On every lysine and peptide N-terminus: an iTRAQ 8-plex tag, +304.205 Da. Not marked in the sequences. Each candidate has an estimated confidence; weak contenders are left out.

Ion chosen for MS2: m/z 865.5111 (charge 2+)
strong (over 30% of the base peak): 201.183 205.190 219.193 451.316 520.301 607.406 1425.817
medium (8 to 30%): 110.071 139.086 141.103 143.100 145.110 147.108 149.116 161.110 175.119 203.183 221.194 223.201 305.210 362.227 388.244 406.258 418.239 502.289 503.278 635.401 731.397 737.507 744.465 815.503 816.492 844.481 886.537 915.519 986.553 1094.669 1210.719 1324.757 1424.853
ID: TNPNIAAHGVK
Match confidence: 99%
Lower-ranked matches: none
PTMs: only the fixed ones; Elemental formula: C62[13C]14H128N22[15N]2O21; Calculated mass: 1729.0096 Da; Mass error: -1.1 ppm; Bonds covered: 8 of 10; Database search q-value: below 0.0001; Observed mass: 1729.008 Da
Fragment annotation:
  110.071 imm H
  305.210 tag ion
  406.258 b(1)
  451.316 y(1)
  502.289 b(2)-H2O
  503.278 b(2)-NH3
  520.301 b(2)
  607.406 y(3)
  731.397 b(4)
  744.465 y(4)
  815.503 y(5)
  844.481 b(5)
  886.537 y(6)
  915.519 b(6)
  986.553 b(7)
  1210.719 y(9)
  1324.757 y(10)

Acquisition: Taxon: Acanthochromis polyacanthus. Whole brain proteins from AllPrep flow-through, acetone precipitated, urea lysis, trypsin digestion, Sep-Pak desalting, iTRAQ 8-plex labelling of pooled samples, SCX fractionation into 15 fractions, nanoLC-MS/MS on Q Exactive HF, positive mode, top-10 HCD, three technical replicates. Digested with trypsin. Measurements were performed with Q Exactive HF as the instrument.